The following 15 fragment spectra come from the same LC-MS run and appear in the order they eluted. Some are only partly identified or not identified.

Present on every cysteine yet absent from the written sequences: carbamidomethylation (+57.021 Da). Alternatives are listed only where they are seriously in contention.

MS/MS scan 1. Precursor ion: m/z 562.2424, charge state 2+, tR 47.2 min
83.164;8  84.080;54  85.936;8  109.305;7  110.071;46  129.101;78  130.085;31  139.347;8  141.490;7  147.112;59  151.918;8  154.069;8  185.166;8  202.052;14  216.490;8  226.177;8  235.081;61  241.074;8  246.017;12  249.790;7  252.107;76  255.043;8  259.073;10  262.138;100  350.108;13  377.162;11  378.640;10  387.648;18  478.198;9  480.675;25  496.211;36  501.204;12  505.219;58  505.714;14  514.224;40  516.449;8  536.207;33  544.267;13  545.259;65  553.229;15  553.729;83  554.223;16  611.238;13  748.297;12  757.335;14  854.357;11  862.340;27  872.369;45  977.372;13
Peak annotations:
m/z 147.112: y1 +K
m/z 262.138: y2 +D
m/z 377.162: y3 +D
m/z 514.224: y4 +H
m/z 757.335: y6 +KD
m/z 872.369: y7 +D
m/z 505.219: y8²⁺ +H
m/z 252.107: b2 +NH
m/z 862.340: b7
m/z 977.372: b8 +D
m/z 129.101: y1-H2O
m/z 130.085: y1-NH3
m/z 496.211: y4-H2O
m/z 611.238: y5-H2O
m/z 854.357: y7-H2O
m/z 235.081: b2-NH3
m/z 350.108: b3-NH3
m/z 478.198: b4-NH3
m/z 480.675: b8-NH3²⁺
m/z 553.229: parent-H2O²⁺
m/z 553.729: parent-NH3²⁺
m/z 84.080: immonium K-NH3
m/z 110.071: immonium H
Call: NHDKDHDDK
ID confidence: very high
Mods: none | Molecular formula: C44H66N16O19 | Share of listed intensity explained: 73% | Protein: DUF1104 domain-containing protein (F7218_05370, A0A7K1P0Q4) | Residues: 135-143 | Order taken from the database: K4-D5

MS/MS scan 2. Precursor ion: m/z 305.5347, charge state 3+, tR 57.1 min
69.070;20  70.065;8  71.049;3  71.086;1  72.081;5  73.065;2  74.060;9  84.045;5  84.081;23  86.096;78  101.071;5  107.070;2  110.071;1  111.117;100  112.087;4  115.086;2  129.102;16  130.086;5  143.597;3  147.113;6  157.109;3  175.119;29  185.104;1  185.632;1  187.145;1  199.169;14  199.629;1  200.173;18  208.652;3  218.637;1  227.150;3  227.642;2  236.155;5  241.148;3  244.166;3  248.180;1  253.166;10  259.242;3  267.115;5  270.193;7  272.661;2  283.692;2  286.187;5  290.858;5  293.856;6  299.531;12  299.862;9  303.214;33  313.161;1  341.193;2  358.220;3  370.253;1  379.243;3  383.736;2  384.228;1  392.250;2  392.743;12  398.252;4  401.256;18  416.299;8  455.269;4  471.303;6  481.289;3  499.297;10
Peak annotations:
m/z 175.119: y1 +R
m/z 303.214: y2 +K
m/z 416.299: y3 +I
m/z 208.652: y3²⁺
m/z 401.256: y6²⁺ +RQT
m/z 270.193: b2 +IR
m/z 398.252: b3 +Q
m/z 199.629: b3²⁺
m/z 499.297: b4 +T
m/z 157.109: y1-H2O
m/z 286.187: y2-NH3
m/z 143.597: y2-NH3²⁺
m/z 392.250: y6-H2O²⁺
m/z 392.743: y6-NH3²⁺
m/z 253.166: b2-NH3
m/z 481.289: b4-H2O
m/z 241.148: b4-H2O²⁺
m/z 370.253: a3
m/z 471.303: a4
m/z 299.531: parent-H2O³⁺
m/z 299.862: parent-NH3³⁺
m/z 74.060: immonium T
m/z 84.045: immonium Q-NH3
m/z 84.081: immonium K-NH3
m/z 86.096: immonium L/I
m/z 101.071: immonium Q
m/z 112.087: immonium R-NH3
Call: IRQTIKR
ID confidence: very high
Mods: none | Molecular formula: C39H75N15O10 | Share of listed intensity explained: 53% | Protein: Small ribosomal subunit protein bS20 (rpsT, P56027) | Residues: 11-17 | Order taken from the database: none

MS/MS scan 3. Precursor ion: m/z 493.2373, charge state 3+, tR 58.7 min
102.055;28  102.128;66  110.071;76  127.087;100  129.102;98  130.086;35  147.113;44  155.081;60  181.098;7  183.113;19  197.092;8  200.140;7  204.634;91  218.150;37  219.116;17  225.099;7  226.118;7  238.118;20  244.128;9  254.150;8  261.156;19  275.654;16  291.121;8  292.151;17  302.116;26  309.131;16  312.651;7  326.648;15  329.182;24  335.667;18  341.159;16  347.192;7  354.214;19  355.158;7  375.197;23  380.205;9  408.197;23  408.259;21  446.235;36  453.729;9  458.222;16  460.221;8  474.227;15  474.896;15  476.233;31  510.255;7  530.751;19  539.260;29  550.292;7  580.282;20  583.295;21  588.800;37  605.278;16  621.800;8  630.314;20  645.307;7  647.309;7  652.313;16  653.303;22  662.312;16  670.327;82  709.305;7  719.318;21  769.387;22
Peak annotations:
m/z 147.113: y1 +K
m/z 261.156: y2 +N
m/z 375.197: y3 +N
m/z 446.235: y4 +A
m/z 583.295: y5 +H
m/z 292.151: y5²⁺
m/z 670.327: y6 +S
m/z 335.667: y6²⁺
m/z 769.387: y7 +V
m/z 453.729: y8²⁺ +H
m/z 539.260: y10²⁺ +GN
m/z 588.800: y11²⁺ +V
m/z 662.312: y12²⁺ +M[+15.9949]
m/z 474.227: y13³⁺ +P
m/z 155.081: b2 +GP
m/z 302.116: b3 +M[+15.9949]
m/z 709.305: b7
m/z 355.158: b7²⁺
m/z 129.102: y1-H2O
m/z 130.086: y1-NH3
m/z 244.128: y2-NH3
m/z 652.313: y6-H2O
m/z 653.303: y6-NH3
m/z 530.751: y10-NH3²⁺
m/z 580.282: y11-NH3²⁺
m/z 630.314: y12-CH4SO²⁺
m/z 238.118: b3-CH4SO
m/z 645.307: b7-CH4SO
m/z 127.087: a2
m/z 225.099: int. SH
m/z 309.131: int. GNH
m/z 408.197: int. VGNH
m/z 110.071: immonium H
Call: GPM[+15.9949]VGNHVSHANNK
ID confidence: very high
Mods: oxidation on M3 | Molecular formula: C60H96N22O20S | Share of listed intensity explained: 63% | Protein: Large ribosomal subunit protein bL28 (rpmB, A0A086RV70) | Residues: 11-24 | Order taken from the database: G5-N6

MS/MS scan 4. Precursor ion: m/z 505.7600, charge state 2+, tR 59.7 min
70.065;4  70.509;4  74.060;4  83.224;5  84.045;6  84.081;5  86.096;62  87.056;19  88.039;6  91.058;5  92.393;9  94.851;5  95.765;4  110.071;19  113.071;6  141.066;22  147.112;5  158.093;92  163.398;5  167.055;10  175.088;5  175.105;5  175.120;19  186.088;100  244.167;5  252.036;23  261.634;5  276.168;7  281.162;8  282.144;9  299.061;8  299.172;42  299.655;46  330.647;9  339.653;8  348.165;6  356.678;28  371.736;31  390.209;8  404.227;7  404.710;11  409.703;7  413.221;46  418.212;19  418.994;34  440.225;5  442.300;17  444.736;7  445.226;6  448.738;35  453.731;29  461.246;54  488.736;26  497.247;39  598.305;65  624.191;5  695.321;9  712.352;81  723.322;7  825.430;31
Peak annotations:
m/z 175.120: y1 +R
m/z 276.168: y2 +T
m/z 390.209: y3 +N
m/z 461.246: y4 +A
m/z 598.305: y5 +H
m/z 299.655: y5²⁺
m/z 712.352: y6 +N
m/z 356.678: y6²⁺
m/z 825.430: y7 +L
m/z 448.738: y8²⁺ +A
m/z 186.088: b2 +NA
m/z 299.172: b3 +L
m/z 413.221: b4 +N
m/z 695.321: y6-NH3
m/z 348.165: y6-NH3²⁺
m/z 404.710: y7-NH3²⁺
m/z 440.225: y8-NH3²⁺
m/z 281.162: b3-H2O
m/z 282.144: b3-NH3
m/z 409.703: b8-H2O²⁺
m/z 87.056: a1
m/z 158.093: a2
m/z 497.247: parent-NH3²⁺
m/z 74.060: immonium T
m/z 86.096: immonium L/I
m/z 110.071: immonium H
Call: NALNHANTR
ID confidence: very high
Mods: none | Molecular formula: C40H67N17O14 | Share of listed intensity explained: 71% | Protein: Glucose-6-phosphate 1-dehydrogenase (zwf, P56110) | Residues: 122-130 | Order taken from the database: none

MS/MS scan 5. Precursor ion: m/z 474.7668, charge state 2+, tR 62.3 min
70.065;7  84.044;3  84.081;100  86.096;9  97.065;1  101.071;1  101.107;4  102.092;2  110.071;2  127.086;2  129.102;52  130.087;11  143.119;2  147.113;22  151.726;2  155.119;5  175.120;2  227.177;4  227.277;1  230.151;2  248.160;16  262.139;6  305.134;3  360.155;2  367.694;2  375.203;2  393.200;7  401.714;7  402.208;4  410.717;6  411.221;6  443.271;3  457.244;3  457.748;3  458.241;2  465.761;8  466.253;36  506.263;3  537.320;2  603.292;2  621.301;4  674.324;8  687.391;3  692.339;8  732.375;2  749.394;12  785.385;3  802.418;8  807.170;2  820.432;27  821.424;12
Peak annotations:
m/z 147.113: y1 +K
m/z 262.139: y2 +D
m/z 506.263: y4 +PF
m/z 749.394: y6 +SR
m/z 375.203: y6²⁺
m/z 820.432: y7 +A
m/z 410.717: y7²⁺
m/z 443.271: b4
m/z 687.391: b6 +PF
m/z 802.418: b7 +D
m/z 401.714: b7²⁺
m/z 129.102: y1-H2O
m/z 130.087: y1-NH3
m/z 732.375: y6-NH3
m/z 402.208: y7-NH3²⁺
m/z 785.385: b7-NH3
m/z 393.200: b7-NH3²⁺
m/z 101.107: a1
m/z 465.761: parent-H2O²⁺
m/z 466.253: parent-NH3²⁺
m/z 360.155: int. PFD
m/z 70.065: immonium P
m/z 84.081: immonium K-NH3
Call: KASRPFDK
ID confidence: high
Mods: none | Molecular formula: C42H69N13O12 | Share of listed intensity explained: 75% | Order taken from the database: S3-R4, P5-F6

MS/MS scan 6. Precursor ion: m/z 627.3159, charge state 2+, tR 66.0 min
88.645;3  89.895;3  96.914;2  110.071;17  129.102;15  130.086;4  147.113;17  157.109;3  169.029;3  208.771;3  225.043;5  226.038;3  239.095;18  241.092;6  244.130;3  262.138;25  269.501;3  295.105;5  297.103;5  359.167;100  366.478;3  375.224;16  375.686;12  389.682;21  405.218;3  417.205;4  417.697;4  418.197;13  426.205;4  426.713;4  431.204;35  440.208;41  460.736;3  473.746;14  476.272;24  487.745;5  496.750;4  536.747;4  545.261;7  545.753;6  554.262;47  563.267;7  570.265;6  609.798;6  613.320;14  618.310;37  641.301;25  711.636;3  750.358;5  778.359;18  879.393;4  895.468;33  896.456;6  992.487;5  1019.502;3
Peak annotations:
m/z 147.113: y1 +K
m/z 262.138: y2 +D
m/z 375.224: y3 +L
m/z 476.272: y4 +T
m/z 613.320: y5 +H
m/z 895.468: y8 +PNA
m/z 359.167: b3 +RSD
m/z 570.265: b5 +PN
m/z 641.301: b6 +A
m/z 778.359: b7 +H
m/z 389.682: b7²⁺
m/z 879.393: b8 +T
m/z 440.208: b8²⁺
m/z 992.487: b9 +L
m/z 496.750: b9²⁺
m/z 554.262: b10²⁺ +D
m/z 129.102: y1-H2O
m/z 130.086: y1-NH3
m/z 244.130: y2-H2O
m/z 431.204: b8-H2O²⁺
m/z 487.745: b9-H2O²⁺
m/z 545.261: b10-H2O²⁺
m/z 545.753: b10-NH3²⁺
m/z 750.358: a7
m/z 618.310: parent-H2O²⁺
m/z 110.071: immonium H
Call: RSDPNAHTLDK
ID confidence: very high
Mods: none | Molecular formula: C51H84N18O19 | Share of listed intensity explained: 77% | Order taken from the database: R1-D3, P4-N5

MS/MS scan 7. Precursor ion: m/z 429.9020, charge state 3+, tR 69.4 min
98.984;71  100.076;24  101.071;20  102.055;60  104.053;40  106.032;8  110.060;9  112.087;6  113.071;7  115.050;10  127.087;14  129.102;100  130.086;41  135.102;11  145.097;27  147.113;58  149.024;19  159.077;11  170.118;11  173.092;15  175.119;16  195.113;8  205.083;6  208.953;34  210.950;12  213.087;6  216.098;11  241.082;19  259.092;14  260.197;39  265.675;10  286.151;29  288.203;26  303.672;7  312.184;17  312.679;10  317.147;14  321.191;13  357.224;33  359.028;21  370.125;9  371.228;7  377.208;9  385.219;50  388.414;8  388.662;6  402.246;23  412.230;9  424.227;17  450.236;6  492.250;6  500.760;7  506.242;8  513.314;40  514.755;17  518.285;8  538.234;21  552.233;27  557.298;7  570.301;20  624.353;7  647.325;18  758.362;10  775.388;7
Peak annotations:
m/z 147.113: y1 +K
m/z 260.197: y2 +I
m/z 518.285: y4 +EE
m/z 647.325: y5 +E
m/z 775.388: y6 +Q
m/z 286.151: b2 +RE
m/z 385.219: b3 +V
m/z 513.314: b4 +K
m/z 321.191: b5²⁺ +Q
m/z 450.236: b7²⁺ +EE
m/z 514.755: b8²⁺ +E
m/z 129.102: y1-H2O
m/z 130.086: y1-NH3
m/z 371.228: y3-H2O
m/z 758.362: y6-NH3
m/z 557.298: y9-H2O²⁺
m/z 624.353: b5-NH3
m/z 312.184: b5-H2O²⁺
m/z 312.679: b5-NH3²⁺
m/z 506.242: b8-NH3²⁺
m/z 357.224: a3
m/z 424.227: parent-NH3³⁺
m/z 101.071: immonium Q
m/z 102.055: immonium E
m/z 112.087: immonium R-NH3
Call: REVKQEEEIK
ID confidence: very high
Mods: none | Molecular formula: C54H94N16O20 | Share of listed intensity explained: 50% | Protein: Flagellar biosynthesis protein FlhF (flhF, O25679) | Residues: 149-158 | Order taken from the database: R1-E2

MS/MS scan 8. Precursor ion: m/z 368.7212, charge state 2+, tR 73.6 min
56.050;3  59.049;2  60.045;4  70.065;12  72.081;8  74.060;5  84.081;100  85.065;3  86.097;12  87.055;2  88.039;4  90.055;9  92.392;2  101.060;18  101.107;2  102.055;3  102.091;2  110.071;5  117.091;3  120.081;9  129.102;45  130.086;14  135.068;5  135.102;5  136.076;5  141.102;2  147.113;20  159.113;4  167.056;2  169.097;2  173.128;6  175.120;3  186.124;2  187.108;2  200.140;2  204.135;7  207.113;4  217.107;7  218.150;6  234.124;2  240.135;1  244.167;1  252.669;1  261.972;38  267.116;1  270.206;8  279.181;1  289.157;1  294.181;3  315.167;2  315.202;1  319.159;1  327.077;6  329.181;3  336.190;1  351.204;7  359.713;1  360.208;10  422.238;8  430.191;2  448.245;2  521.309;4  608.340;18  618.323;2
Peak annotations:
m/z 147.113: y1 +K
m/z 294.181: y2 +F
m/z 351.204: y3 +G
m/z 422.238: y4 +A
m/z 521.309: y5 +V
m/z 608.340: y6 +S
m/z 315.202: b3 +KSV
m/z 129.102: y1-H2O
m/z 130.086: y1-NH3
m/z 101.107: a1
m/z 359.713: parent-H2O²⁺
m/z 360.208: parent-NH3²⁺
m/z 315.167: int. SVAG
m/z 60.045: immonium S
m/z 72.081: immonium V
m/z 84.081: immonium K-NH3
m/z 120.081: immonium F
Call: KSVAGFK
ID confidence: very high
Mods: none | Molecular formula: C34H57N9O9 | Share of listed intensity explained: 54% | Protein: Large ribosomal subunit protein uL5 (rplE, P56033) | Residues: 72-78 | Order taken from the database: none

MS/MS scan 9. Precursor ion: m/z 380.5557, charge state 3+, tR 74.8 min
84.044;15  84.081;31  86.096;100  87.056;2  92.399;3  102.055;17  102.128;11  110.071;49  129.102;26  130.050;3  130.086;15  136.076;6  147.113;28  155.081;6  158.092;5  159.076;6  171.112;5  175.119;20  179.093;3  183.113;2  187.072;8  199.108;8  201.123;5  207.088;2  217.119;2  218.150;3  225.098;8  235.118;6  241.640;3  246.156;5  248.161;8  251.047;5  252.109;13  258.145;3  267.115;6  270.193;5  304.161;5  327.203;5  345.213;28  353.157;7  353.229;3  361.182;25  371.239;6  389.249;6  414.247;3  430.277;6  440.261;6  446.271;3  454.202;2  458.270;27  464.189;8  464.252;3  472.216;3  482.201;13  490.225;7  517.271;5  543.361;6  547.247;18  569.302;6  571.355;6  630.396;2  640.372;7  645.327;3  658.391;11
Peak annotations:
m/z 147.113: y1 +K
m/z 248.161: y2 +T
m/z 345.213: y3 +P
m/z 241.640: y4²⁺ +H
m/z 569.302: y5 +S
m/z 270.193: b2 +RI
m/z 371.239: b3 +T
m/z 458.270: b4 +S
m/z 571.355: b5 +I
m/z 658.391: b6 +S
m/z 129.102: y1-H2O
m/z 130.086: y1-NH3
m/z 327.203: y3-H2O
m/z 353.229: b3-H2O
m/z 440.261: b4-H2O
m/z 640.372: b6-H2O
m/z 430.277: a4
m/z 543.361: a5
m/z 630.396: a6
m/z 171.112: int. PT-CO
m/z 183.113: int. SI-H2O
m/z 199.108: int. PT
m/z 201.123: int. SI
m/z 207.088: int. SH-H2O
m/z 225.098: int. SH
m/z 235.118: int. HP
m/z 84.081: immonium K-NH3
m/z 86.096: immonium L/I
m/z 110.071: immonium H
Call: RITSISHPTK
ID confidence: very high
Mods: none | Molecular formula: C49H86N16O15 | Share of listed intensity explained: 63% | Protein: Tetraacyldisaccharide 4'-kinase (lpxK, A0A496H746) | Residues: 203-212 | Order taken from the database: R1-I2

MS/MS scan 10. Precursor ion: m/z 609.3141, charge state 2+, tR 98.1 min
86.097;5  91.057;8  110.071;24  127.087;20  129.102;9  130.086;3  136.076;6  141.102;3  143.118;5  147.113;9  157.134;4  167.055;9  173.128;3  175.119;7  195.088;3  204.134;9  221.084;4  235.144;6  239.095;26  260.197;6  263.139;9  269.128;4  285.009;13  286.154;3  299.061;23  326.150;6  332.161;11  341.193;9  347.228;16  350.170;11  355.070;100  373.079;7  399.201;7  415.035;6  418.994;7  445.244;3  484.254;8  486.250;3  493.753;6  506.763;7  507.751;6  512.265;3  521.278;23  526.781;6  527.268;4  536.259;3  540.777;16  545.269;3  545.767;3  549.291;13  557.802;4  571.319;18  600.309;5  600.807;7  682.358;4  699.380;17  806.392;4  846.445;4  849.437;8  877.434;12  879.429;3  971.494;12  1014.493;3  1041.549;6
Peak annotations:
m/z 147.113: y1 +K
m/z 204.134: y2 +G
m/z 341.193: y3 +H
m/z 806.392: b7
m/z 877.434: b8 +A
m/z 1014.493: b9 +H
m/z 507.751: b9²⁺
m/z 536.259: b10²⁺ +G
m/z 129.102: y1-H2O
m/z 130.086: y1-NH3
m/z 849.437: a8
m/z 600.309: parent-H2O²⁺
m/z 110.071: immonium H
Call: RVFSVCGAHGK
ID confidence: high
Mods: only the fixed ones | Molecular formula: C52H84N18O14S | Share of listed intensity explained: 17% | Protein: UDP-N-acetylmuramate--L-alanine ligase (murC, O25340) | Residues: 115-125 | Order taken from the database: R1-G7

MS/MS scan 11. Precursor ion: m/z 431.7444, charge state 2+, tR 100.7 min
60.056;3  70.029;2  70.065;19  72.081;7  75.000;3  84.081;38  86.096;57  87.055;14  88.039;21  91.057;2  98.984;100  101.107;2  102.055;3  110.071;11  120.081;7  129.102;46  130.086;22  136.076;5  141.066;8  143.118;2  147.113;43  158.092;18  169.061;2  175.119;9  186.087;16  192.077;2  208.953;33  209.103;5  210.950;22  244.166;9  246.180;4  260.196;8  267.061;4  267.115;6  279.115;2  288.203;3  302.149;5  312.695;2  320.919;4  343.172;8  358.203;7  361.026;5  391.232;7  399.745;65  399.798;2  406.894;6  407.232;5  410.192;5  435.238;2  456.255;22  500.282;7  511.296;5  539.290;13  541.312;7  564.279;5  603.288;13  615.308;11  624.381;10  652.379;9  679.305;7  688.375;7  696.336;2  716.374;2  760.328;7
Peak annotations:
m/z 147.113: y1 +K
m/z 260.196: y2 +L
m/z 407.232: y3 +M[+15.9949]
m/z 343.172: b3 +RGE
m/z 456.255: b4 +L
m/z 603.288: b5 +M[+15.9949]
m/z 302.149: b5²⁺
m/z 716.374: b6 +L
m/z 129.102: y1-H2O
m/z 130.086: y1-NH3
m/z 688.375: y6-H2O
m/z 539.290: b5-CH4SO
m/z 652.379: b6-CH4SO
m/z 399.745: parent-CH4SO²⁺
m/z 84.081: immonium K-NH3
m/z 86.096: immonium L/I
m/z 101.107: immonium K
m/z 102.055: immonium E
Call: RGELM[+15.9949]LK
ID confidence: high
Mods: oxidation on M5 | Molecular formula: C36H67N11O11S | Share of listed intensity explained: 46% | Order taken from the database: R1-E3

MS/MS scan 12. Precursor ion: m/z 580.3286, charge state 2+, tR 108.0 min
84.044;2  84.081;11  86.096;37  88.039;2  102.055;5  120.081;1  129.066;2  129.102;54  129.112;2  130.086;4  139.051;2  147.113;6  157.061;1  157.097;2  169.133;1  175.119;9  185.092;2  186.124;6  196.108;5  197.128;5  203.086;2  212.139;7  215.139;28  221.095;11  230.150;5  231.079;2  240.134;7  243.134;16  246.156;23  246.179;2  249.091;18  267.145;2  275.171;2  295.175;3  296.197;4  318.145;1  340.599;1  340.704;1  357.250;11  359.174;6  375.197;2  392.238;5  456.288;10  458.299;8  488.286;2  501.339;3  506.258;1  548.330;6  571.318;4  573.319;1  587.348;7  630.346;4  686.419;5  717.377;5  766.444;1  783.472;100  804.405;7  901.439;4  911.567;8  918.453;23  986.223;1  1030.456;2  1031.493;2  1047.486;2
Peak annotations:
m/z 175.119: y1 +R
m/z 246.156: y2 +A
m/z 375.197: y3 +E
m/z 488.286: y4 +I
m/z 587.348: y5 +V
m/z 686.419: y6 +V
m/z 783.472: y7 +P
m/z 392.238: y7²⁺
m/z 911.567: y8 +K
m/z 456.288: y8²⁺
m/z 249.091: b2 +M[+15.9949]T
m/z 766.444: y7-NH3
m/z 185.092: b2-CH4SO
m/z 231.079: b2-H2O
m/z 359.174: b3-H2O
m/z 221.095: a2
m/z 548.330: parent-CH4SO²⁺
m/z 571.318: parent-H2O²⁺
m/z 169.133: int. PV-CO
m/z 197.128: int. PV
m/z 212.139: int. TK-H2O
m/z 215.139: int. IE-CO
m/z 230.150: int. TK
m/z 243.134: int. IE
m/z 296.197: int. PVV
m/z 84.044: immonium E-H2O
m/z 84.081: immonium K-NH3
m/z 86.096: immonium L/I
m/z 102.055: immonium E
m/z 129.112: immonium R
Call: M[+15.9949]TKPVVIEAR
ID confidence: very high
Mods: oxidation on M1 | Molecular formula: C50H90N14O15S | Share of listed intensity explained: 66% | Order taken from the database: M1-T2

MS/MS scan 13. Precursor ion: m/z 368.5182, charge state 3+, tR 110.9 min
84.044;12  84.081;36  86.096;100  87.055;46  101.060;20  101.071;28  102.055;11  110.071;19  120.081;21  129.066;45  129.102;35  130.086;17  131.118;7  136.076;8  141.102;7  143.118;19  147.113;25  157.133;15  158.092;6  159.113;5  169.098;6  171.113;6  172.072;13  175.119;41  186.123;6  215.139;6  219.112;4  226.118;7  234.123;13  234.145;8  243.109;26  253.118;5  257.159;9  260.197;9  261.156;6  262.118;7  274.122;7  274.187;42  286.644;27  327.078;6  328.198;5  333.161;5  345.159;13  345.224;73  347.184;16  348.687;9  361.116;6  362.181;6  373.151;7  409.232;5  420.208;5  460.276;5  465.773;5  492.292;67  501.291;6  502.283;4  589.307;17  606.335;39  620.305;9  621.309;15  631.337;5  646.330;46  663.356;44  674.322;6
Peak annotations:
m/z 147.113: y1 +K
m/z 234.145: y2 +S
m/z 129.102: y1-H2O
m/z 130.086: y1-NH3
m/z 348.687: y6-H2O²⁺
m/z 362.181: a3
m/z 347.184: parent-CH4SO³⁺
m/z 84.044: immonium E-H2O
m/z 84.081: immonium K-NH3
m/z 86.096: immonium L/I
m/z 102.055: immonium E
m/z 110.071: immonium H
Call: M[+15.9949]ELETHLSK
ID confidence: low
Other contenders: TEKAGYGYSK (very low)
Different peptides fit this precursor.

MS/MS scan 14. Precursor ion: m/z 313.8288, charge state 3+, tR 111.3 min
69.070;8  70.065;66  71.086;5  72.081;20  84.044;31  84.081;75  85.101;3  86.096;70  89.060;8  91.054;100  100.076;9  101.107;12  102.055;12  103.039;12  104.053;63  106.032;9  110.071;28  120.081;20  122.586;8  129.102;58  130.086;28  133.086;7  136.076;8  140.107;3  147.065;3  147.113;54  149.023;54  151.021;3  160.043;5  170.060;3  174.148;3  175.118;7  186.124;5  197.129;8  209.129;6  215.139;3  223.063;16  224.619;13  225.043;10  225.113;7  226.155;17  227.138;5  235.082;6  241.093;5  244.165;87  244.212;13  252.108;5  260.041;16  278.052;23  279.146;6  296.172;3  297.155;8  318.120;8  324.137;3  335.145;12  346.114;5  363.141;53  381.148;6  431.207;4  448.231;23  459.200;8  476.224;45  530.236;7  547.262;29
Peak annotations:
m/z 147.113: y1 +K
m/z 244.165: y2 +P
m/z 122.586: y2²⁺
m/z 381.148: b3 +ENH
m/z 129.102: y1-H2O
m/z 130.086: y1-NH3
m/z 226.155: y2-H2O
m/z 227.138: y2-NH3
m/z 363.141: b3-H2O
m/z 476.224: b4-H2O
m/z 547.262: b5-H2O
m/z 102.055: a1
m/z 252.108: int. NH
m/z 70.065: immonium P
m/z 84.044: immonium E-H2O
m/z 84.081: immonium K-NH3
m/z 86.096: immonium L/I
m/z 101.107: immonium K
m/z 104.053: immonium M
m/z 110.071: immonium H
Call: ENHIAMPK
ID confidence: moderate

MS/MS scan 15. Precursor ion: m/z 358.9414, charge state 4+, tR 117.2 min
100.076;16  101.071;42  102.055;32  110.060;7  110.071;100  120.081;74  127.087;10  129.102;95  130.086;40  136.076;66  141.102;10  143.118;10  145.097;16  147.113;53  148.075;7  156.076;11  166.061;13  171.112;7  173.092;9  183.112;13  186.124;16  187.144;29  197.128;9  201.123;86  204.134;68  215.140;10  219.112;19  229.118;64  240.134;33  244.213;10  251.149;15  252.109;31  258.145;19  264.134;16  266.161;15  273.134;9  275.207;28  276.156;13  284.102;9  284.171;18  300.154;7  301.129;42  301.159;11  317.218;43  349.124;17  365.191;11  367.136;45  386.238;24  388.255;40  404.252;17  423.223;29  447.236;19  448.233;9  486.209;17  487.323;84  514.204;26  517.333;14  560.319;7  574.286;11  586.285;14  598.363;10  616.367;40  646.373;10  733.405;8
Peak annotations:
m/z 147.113: y1 +K
m/z 275.207: y2 +K
m/z 404.252: y3 +E
m/z 517.333: y4 +I
m/z 646.373: y5 +E
m/z 733.405: y6 +S
m/z 574.286: y9²⁺ +HNY
m/z 173.092: b2 +AT
m/z 129.102: y1-H2O
m/z 130.086: y1-NH3
m/z 386.238: y3-H2O
m/z 145.097: a2
m/z 365.191: int. LHN
m/z 102.055: immonium E
m/z 110.071: immonium H
m/z 136.076: immonium Y
Call: ATLHNYSEIEKK
ID confidence: very high
Mods: none | Molecular formula: C63H101N17O21 | Share of listed intensity explained: 31% | Protein: DNA ligase (ligA, O25336) | Residues: 348-359 | Order taken from the database: A1-T2, H4-Y6

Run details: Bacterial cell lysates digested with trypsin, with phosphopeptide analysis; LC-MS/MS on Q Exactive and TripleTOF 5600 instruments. Experimental condition: organism: Helicobacter pylori. Enzyme used for proteolysis: trypsin.